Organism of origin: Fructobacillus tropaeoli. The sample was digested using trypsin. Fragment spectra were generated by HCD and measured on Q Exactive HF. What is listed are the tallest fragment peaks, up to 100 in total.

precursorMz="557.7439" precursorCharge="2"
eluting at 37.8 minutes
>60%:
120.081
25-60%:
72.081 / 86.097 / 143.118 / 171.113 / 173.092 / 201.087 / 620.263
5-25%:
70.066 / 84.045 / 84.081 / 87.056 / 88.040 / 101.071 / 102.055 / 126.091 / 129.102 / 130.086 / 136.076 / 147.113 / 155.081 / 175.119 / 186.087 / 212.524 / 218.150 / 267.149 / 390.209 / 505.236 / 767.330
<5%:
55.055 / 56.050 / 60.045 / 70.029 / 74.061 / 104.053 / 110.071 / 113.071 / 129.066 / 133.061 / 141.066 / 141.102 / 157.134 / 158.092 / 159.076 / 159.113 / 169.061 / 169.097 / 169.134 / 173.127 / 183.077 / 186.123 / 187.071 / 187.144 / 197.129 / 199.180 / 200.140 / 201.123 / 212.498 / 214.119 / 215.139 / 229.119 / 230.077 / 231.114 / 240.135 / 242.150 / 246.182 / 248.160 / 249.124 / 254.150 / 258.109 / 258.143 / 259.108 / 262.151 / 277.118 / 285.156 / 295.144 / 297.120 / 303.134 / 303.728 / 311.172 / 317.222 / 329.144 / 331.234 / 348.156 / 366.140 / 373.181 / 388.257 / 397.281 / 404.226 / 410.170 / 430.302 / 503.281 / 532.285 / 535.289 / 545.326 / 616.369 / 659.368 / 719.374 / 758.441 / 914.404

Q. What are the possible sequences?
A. AEFFDDQSR, very high, 99%

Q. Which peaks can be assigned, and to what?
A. [(60.05, "imm S"), (84.05, "imm E-H2O"), (88.04, "imm D"), (101.07, "imm Q"), (102.06, "imm E"), (120.08, "imm F"), (158.09, "y1-NH3"), (173.09, "a2"), (175.12, "y1"), (183.08, "b2-H2O"), (201.09, "b2"), (262.15, "y2"), (348.16, "b3"), (373.18, "y3-NH3"), (390.21, "y3"), (410.17, "int FFD"), (505.24, "y4"), (620.26, "y5"), (767.33, "y6"), (914.40, "y7")]
Likely co-fragmented peptide: AVANVNDVIAK, charge 2, m/z 557.32; its peaks: y1 147.11, b2 171.11, y2 218.15, b3 242.15, y3 331.23, y4 430.30, y5 545.33, y6 659.37, y7 758.44